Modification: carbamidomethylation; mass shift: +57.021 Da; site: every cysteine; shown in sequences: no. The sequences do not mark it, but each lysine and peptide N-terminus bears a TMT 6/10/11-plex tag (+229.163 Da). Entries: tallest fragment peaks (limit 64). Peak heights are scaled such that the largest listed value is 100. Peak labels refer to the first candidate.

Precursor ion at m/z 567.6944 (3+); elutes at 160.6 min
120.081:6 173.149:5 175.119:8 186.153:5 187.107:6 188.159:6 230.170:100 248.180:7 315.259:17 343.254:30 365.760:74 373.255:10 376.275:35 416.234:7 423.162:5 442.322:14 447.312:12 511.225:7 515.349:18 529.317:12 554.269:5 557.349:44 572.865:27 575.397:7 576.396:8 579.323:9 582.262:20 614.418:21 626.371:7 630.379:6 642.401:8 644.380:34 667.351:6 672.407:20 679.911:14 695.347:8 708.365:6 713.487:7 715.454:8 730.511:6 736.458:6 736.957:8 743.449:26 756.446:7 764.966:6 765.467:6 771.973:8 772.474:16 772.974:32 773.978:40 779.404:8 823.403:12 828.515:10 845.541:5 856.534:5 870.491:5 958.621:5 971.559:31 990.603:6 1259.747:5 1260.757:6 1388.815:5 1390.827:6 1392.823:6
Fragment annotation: int(SV) (187.107); cleaved tag (230.170); a1 (315.259); b1 (343.254); y4^2 (365.760); y1 (376.275); b2 (442.322); y2-17 (515.349); b3 (557.349); y8^2 (572.865); y3-17 (614.418); b4-18 (626.371); y9^2 (630.379); b4 (644.380); y10^2 (679.911); y4-17 (713.487); a5 (715.454); y4 (730.511); b5 (743.449); y5-17 (828.515); y5 (845.541); b6 (856.534); y6 (958.621); b7 (971.559); y9 (1259.747); y9 13C (1260.757)
Proposed sequence: LVDSVLDVVRK (99%)
Elemental formula: C71[13C]8H139N17[15N]2O21; Matched intensity: 61%; Backbone bonds with an ion: 8 of 10; Neutral mass: 1700.061 Da; Order taken from the database: V8-R10

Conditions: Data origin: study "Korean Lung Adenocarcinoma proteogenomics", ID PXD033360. Species sampled: Homo sapiens. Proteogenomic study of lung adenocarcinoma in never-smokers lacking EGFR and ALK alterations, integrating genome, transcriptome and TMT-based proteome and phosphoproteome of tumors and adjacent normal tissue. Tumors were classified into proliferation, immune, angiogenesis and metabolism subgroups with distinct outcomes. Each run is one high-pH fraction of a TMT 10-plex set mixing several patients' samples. Recorded for this sample: material: lung tissue; clinical group: never-smoker lung adenocarcinoma without EGFR or ALK alteration; extract: tryptic peptides, high-pH reversed-phase fraction, global proteome; fraction: 21. Digestion of the proteins employed trypsin. Run on Q Exactive, fragmented with HCD.